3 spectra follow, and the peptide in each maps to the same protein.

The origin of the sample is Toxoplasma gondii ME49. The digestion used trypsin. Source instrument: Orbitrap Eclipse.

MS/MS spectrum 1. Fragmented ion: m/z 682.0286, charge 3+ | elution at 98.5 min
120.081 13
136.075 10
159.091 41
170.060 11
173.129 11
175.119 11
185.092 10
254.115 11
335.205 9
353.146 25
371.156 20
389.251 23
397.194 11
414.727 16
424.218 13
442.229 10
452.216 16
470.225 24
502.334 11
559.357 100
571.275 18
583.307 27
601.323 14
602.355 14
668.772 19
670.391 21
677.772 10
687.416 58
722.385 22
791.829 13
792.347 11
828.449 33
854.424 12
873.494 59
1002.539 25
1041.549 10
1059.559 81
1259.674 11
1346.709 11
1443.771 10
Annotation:
175.119 → y(1) +R
389.251 → y(3) +TL
502.334 → y(4) +L
559.357 → y(5) +G
687.416 → y(6) +Q
873.494 → y(7) +W
1002.539 → y(8) +E
1059.559 → y(9) +G
1259.674 → y(11) +SL
1346.709 → y(12) +S
1443.771 → y(13) +P
722.385 → y(13)²⁺
601.323 → b(6)
670.391 → y(6)-NH3
335.205 → y(6)-H2O²⁺
1041.549 → y(9)-H2O
371.156 → b(4)-H2O
470.225 → b(5)-H2O
583.307 → b(6)-H2O
854.424 → b(9)-H2O
185.092 → int(PS)
442.229 → int(PSSLG)
571.275 → int(PSSLGE)
159.091 → imm(W)
Peptide candidates:
- ETGTVLPSSLGEWQGLTLR, 99%

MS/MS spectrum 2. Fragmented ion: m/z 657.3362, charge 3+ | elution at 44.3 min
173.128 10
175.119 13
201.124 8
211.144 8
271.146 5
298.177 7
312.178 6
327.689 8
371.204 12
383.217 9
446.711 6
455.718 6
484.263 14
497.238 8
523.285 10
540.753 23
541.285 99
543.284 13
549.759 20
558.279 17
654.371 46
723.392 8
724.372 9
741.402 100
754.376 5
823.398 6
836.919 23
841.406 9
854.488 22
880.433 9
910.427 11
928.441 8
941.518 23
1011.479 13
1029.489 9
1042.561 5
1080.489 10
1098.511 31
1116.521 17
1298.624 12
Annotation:
175.119 → y(1) +R
312.178 → y(2) +H
383.217 → y(3) +A
484.263 → y(4) +T
541.285 → y(5) +G
271.146 → y(5)²⁺
654.371 → y(6) +L
327.689 → y(6)²⁺
741.402 → y(7) +S
371.204 → y(7)²⁺
854.488 → y(8) +L
941.518 → y(9) +S
1042.561 → y(10) +T
836.919 → y(17)²⁺
558.279 → y(17)³⁺
880.433 → y(18)²⁺ +S
211.144 → b(2) +LP
298.177 → b(3) +S
523.285 → b(5) +PQ
754.376 → b(8) +GSS
841.406 → b(9) +S
928.441 → b(10) +S
1029.489 → b(11) +T
1116.521 → b(12) +S
723.392 → y(7)-H2O
823.398 → b(9)-H2O
910.427 → b(10)-H2O
1011.479 → b(11)-H2O
1098.511 → b(12)-H2O
1298.624 → b(14)-H2O
173.128 → int(SL-CO)
201.124 → int(SL)
Peptide candidates:
- LPSPQGSSSSTSLSLGTAHR, 98%

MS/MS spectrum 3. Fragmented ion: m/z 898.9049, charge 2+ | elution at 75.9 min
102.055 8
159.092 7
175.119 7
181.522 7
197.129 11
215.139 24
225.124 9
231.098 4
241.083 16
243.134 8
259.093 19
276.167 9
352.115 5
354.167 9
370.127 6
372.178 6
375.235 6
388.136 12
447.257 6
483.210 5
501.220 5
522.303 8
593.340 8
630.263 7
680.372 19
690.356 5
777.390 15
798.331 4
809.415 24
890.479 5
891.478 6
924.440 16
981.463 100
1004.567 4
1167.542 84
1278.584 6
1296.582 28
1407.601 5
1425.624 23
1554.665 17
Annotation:
175.119 → y(1) +R
276.167 → y(2) +T
375.235 → y(3) +V
522.303 → y(4) +F
593.340 → y(5) +A
680.372 → y(6) +S
809.415 → y(7) +E
924.440 → y(8) +D
981.463 → y(9) +G
1167.542 → y(10) +W
1296.582 → y(11) +E
1425.624 → y(12) +E
1554.665 → y(13) +E
243.134 → b(2) +EI
372.178 → b(3) +E
501.220 → b(4) +E
630.263 → b(5) +E
1278.584 → y(11)-H2O
225.124 → b(2)-H2O
354.167 → b(3)-H2O
483.210 → b(4)-H2O
798.331 → b(6)-H2O
102.055 → a(1)
215.139 → a(2)
231.098 → int(EE-CO)
241.083 → int(EE-H2O)
259.093 → int(EE)
370.127 → int(EEE-H2O)
388.136 → int(EEE)
159.092 → imm(W)
Peptide candidates:
- EIEEEWGDESAFVTR, 99%

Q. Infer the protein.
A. Omega secalin, putative (TGME49_231960, S8EZU9).